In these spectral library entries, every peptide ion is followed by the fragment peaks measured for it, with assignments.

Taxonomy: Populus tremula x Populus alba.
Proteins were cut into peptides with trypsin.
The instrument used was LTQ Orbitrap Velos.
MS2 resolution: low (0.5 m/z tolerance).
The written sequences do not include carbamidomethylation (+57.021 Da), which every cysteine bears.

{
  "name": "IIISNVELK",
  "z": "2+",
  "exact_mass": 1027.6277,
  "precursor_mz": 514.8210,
  "mz_array": [802.5,803.5,227.2,199.1,689.4,478.9,471.0,690.4,480.0,443.1,401.4,602.4,424.9,488.6,404.2,484.5,407.5,427.1,414.0,804.4,228.1,666.3,340.2,626.5,603.5,882.6,769.5,659.7,916.7,779.5,641.5,801.7,200.1,341.2,682.0,672.4,251.1,288.2,185.2,339.0,233.1,716.7,753.5,314.2,542.5,223.1,579.4,183.1,260.2,819.6,915.6,844.6,237.0,246.2,879.2,867.4,856.7,216.1,881.7,201.1,215.1,229.0,178.1,179.0],
  "intensity_array": [100,42,25,23,23,11,9,9,9,8,8,7,7,6,6,6,6,6,6,6,5,5,4,4,3,3,3,3,3,3,3,3,3,3,2,2,2,2,2,2,2,2,2,2,2,2,2,2,2,2,2,2,2,2,1,1,1,1,1,1,1,1,1,1],
  "ann": ["y(7)","y(7) 13C","b(2)","a(2)","y(6)","","","y(6) 13C","","","","y(5)","","","","","","","","","","","b(3)","","y(5) 13C","b(8)","b(7)","","","","","","","","","y(6)-17","","","","","","","","","","","","","y(2)","","","","","","","","","","","","","","",""]
}
Estimated confidence: high, 99%

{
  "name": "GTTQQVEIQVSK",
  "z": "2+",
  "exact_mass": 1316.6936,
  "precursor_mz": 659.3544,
  "mz_array": [571.4,802.5,703.4,930.6,574.2,580.4,623.1,615.2,633.1,562.9,598.4,628.5,461.2,803.6,523.9,234.1,931.7,1084.7,333.1,857.6,1053.6,521.2,839.6,704.5,726.4,444.3,499.1,1051.6,1155.9,402.3,1041.6,443.3,745.4,462.4,1085.6,874.4,858.6,804.7,355.2,985.6,716.7,913.8,398.2,452.4,1069.6,354.2,708.5,358.2,1171.6,340.2,1086.7,352.2,864.5,967.6,730.3,1087.6,1277.9,744.4,256.9,808.4,862.0,940.2,326.0,230.1],
  "intensity_array": [100,52,50,48,44,40,38,36,36,31,28,28,26,23,19,19,18,17,17,16,16,16,14,13,12,12,12,10,10,10,10,10,9,9,9,8,8,8,8,7,7,7,7,7,6,6,6,6,6,6,6,6,6,6,6,5,5,5,5,5,5,5,4,4],
  "ann": ["y(10)-18(2+)","y(7)","y(6)","y(8)","y(5)","y(10)(2+)","","b(6)","","","b(6)-17","","y(4)","y(7) 13C","","y(2)","y(8) 13C","b(10)","y(3)","b(8)","","","","y(6) 13C","b(7)-18","y(4)-17","b(5)-17","","","","y(9)-17","y(4)-18","","y(4) 13C","b(10) 13C","","b(8) 13C","","","b(9)","","","","","","","","","b(11)","","","y(6)(2+)","","b(9)-18","","","","b(7)","","","","","",""]
}
Estimated confidence: high, 99%

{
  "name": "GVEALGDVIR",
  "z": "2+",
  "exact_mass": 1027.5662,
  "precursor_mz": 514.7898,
  "mz_array": [559.3,470.3,672.4,560.3,442.3,743.5,436.9,357.1,872.5,288.2,471.2,387.3,673.4,744.5,854.5,427.9,286.1,741.5,443.3,468.2,452.2,175.0,381.2,486.2,541.4,157.0,336.5,527.3,585.3,358.2,597.2,873.5,567.2,680.4,855.5,642.2,353.2,542.3,656.5,742.4,296.2,543.5,730.4,856.6,601.4,679.7,664.9,596.3],
  "intensity_array": [100,48,23,21,18,14,12,12,8,8,7,7,6,6,6,5,5,5,5,5,5,4,4,3,3,3,3,3,3,3,3,3,3,3,3,2,2,2,2,2,1,1,1,1,1,1,1,1],
  "ann": ["y(5)","b(5)","y(6)","y(5) 13C","a(5)","y(7)","y(8)(2+)","b(4)","y(8)","y(2)","b(5) 13C","y(3)","y(6) 13C","y(7) 13C","","","b(3)","b(8)","","","b(5)-18","y(1)","","","y(5)-18","b(2)","","b(6)","","b(4) 13C","","y(8) 13C","","","","b(7)","","","","b(8) 13C","","","","","","","",""]
}
Estimated confidence: high, 99%

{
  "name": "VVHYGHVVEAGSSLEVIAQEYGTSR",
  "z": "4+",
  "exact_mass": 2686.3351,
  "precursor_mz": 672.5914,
  "mz_array": [859.2,654.6,655.4,832.7,583.3,628.4,420.3,783.1,889.2,593.1,653.8,663.6,573.0,555.5,860.1,712.4,840.5,586.8,911.5,657.3,702.7,1053.4,924.8,255.1,363.3,717.2,833.5,754.3,755.1,822.4,841.5,839.0,890.2,756.8,912.6,546.7,903.2,421.3,748.8,731.4,513.4,925.7,519.3,442.3,300.1,410.3,507.2,270.1,402.4,447.4,1092.7,479.5,459.4,456.5,258.1,1025.7,369.3,272.2,1024.6,262.1,1107.0,988.7,244.1,948.8],
  "intensity_array": [100,54,47,46,39,36,32,31,30,30,27,25,25,24,23,22,22,21,20,20,19,19,16,16,15,15,14,13,12,11,11,11,10,9,8,8,8,8,8,7,7,6,6,6,6,6,6,6,5,5,5,5,5,5,4,4,4,4,4,4,4,4,4,4],
  "ann": ["","","","b(16)(2+)","y(5)","","y(4)","b(15)(2+)","b(17)(2+)","b(17)(3+)","","","","b(16)(3+)","","y(6)","y(7)","","y(8)","","b(20)(3+)","b(20)(2+)","b(18)(2+)","","y(3)","","","","","y(7)-18","y(7) 13C","","","b(21)(3+)","y(8) 13C","b(10)(2+)","","y(4) 13C","","","","","","","","","","","y(4)-18","","","","","","","","","","y(9)","y(2)","","b(19)(2+)","","y(18)(2+)"]
}
Estimated confidence: high, 99%

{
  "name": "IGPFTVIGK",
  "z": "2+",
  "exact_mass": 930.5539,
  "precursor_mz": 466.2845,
  "mz_array": [381.4,598.5,818.5,761.5,449.1,457.4,382.3,599.4,409.7,456.6,603.5,448.1,372.5,819.6,651.0,171.1,762.5,648.0,565.8,328.3,199.1,302.0,444.5,604.4,664.5,622.5,517.4,728.6,204.1,498.1,575.3,559.4,396.4,702.4,515.3,665.5,302.9],
  "intensity_array": [100,26,11,10,9,8,7,6,5,5,5,5,4,4,4,3,3,3,2,2,2,2,2,2,2,2,2,2,2,2,1,1,1,1,1,1,1],
  "ann": ["y(7)(2+)","","y(8)","y(7)","","precursor-18(2+)","","","y(8)(2+)","","","","","y(8) 13C","","b(2)","y(7) 13C","","","","","","","","y(6)","","","b(7)","","","","","","","","y(6) 13C",""]
}
Estimated confidence: high, 98%

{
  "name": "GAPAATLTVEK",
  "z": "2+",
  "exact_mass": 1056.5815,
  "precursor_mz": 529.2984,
  "mz_array": [465.4,456.9,456.2,492.9,494.0,476.3,458.0,690.5,502.1,413.1,409.3,414.1,761.5,643.4,375.2,564.5,843.7,582.4,762.5,637.6,360.3,589.4,710.6,246.2,272.2,692.7,226.2,329.2,297.2,756.6,827.6,213.1,814.6,647.8,613.4,279.1,586.8,828.5,707.5,627.7,240.2,697.0,185.2],
  "intensity_array": [100,8,6,6,6,6,5,4,4,4,4,3,3,3,2,2,2,2,2,2,2,2,2,1,1,1,1,1,1,1,1,1,1,1,1,1,1,1,1,1,1,1,1],
  "ann": ["y(9)(2+)","","","","","y(4)","","y(6)","","","","","y(7)","","y(3)","b(7)-18","","b(7)","y(7) 13C","","","","","","","","","","","","","","","","","","","","","","","",""]
}
Estimated confidence: high, 99%